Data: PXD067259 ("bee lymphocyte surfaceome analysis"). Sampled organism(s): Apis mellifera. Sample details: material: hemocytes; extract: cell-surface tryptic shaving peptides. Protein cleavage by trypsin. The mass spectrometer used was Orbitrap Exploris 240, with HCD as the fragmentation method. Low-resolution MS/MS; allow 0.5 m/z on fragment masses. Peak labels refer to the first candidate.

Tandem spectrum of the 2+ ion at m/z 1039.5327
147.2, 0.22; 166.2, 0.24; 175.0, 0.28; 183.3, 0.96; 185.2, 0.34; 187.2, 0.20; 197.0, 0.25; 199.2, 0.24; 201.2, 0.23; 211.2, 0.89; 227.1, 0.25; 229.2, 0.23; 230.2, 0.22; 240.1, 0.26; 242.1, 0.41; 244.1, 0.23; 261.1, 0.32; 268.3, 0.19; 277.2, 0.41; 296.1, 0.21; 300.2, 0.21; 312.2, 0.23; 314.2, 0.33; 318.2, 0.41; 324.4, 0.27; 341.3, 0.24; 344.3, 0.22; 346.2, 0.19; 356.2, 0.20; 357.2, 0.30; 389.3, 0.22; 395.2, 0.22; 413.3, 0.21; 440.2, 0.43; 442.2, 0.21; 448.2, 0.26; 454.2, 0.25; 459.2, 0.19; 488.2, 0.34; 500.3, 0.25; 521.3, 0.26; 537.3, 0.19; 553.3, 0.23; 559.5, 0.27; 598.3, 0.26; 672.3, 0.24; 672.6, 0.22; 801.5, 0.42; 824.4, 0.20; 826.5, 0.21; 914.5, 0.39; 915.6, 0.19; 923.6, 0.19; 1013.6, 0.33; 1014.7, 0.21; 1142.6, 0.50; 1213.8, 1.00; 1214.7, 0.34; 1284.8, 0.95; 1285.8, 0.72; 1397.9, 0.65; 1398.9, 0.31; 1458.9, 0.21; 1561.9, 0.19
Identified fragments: 175.0 [y1], 488.2 [y5], 559.5 [y6], 672.3 [y7], 801.5 [y8], 914.5 [y9], 1013.6 [y10], 1142.6 [y11], 1213.8 [y12], 1284.8 [y13], 1397.9 [y14], 242.1 [b3], 389.3 [b4], 229.2 [y2-NH3], 300.2 [y3-NH3], 413.3 [y4-H2O], 500.3 [b5-H2O], 915.6 [y9 M+1], 1014.7 [y10 M+1], 1214.7 [y12 M+1], 1285.8 [y13 M+1], 1398.9 [y14 M+1]
Top hit: AAVM[+15.9949]EYLAAEVLELAGNAAR
Estimated probability: 0.99
Lower-ranked matches: none in contention
PTMs: oxidation on M4; Formula: C90H148N24O30S; Calculated monoisotopic mass: 2077.0514 Da; Error: -0.3 ppm; Explained intensity: 42%; Bond coverage: 13 of 19; Precursor neutral mass: 2077.051 Da